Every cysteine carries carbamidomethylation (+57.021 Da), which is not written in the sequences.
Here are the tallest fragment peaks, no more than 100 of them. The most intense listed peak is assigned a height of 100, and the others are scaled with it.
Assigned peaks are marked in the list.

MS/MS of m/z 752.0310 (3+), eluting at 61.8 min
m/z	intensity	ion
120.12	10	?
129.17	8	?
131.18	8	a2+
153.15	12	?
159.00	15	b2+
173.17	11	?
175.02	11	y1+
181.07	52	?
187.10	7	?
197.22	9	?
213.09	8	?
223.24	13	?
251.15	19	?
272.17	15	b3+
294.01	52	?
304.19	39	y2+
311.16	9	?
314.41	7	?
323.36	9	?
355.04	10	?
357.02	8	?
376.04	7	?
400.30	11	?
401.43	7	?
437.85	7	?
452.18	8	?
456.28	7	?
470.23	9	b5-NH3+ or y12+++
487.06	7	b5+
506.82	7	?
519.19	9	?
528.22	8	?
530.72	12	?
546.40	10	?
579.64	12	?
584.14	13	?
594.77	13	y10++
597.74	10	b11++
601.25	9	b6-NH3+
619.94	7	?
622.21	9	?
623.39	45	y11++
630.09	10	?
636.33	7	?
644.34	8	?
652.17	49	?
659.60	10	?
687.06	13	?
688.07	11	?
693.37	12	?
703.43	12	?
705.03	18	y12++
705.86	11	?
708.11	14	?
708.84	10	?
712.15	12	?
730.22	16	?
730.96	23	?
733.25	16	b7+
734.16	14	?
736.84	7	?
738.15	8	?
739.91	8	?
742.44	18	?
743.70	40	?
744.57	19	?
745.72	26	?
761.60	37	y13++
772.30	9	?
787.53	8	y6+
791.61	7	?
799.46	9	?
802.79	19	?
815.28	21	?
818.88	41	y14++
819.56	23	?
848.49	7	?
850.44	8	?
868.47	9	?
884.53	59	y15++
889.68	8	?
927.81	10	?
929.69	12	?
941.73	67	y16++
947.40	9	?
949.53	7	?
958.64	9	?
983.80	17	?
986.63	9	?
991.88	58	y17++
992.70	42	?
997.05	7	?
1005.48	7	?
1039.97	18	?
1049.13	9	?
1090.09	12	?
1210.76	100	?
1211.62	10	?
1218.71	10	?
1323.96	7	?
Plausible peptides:
* SAITNMDIYGQTGDVRLDER (confidence 99%)
Elemental formula: C93H152N28O35S | Mass error: +0.7 ppm | Intensity explained: 30% | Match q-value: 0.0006 | Precursor neutral mass: 2253.071 Da | Residues whose order the peaks leave open: S1-A2, T12-D14, V15-D18

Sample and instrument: The sample derives from Methylorubrum extorquens PA1. Sample details: strain: PA1; material: bacterial cells; setting: in planta (Arabidopsis thaliana phyllosphere). The sample was digested using trypsin. Which instrument and fragmentation? Orbitrap Fusion and HCD. Fragment m/z values are accurate only to about 0.5.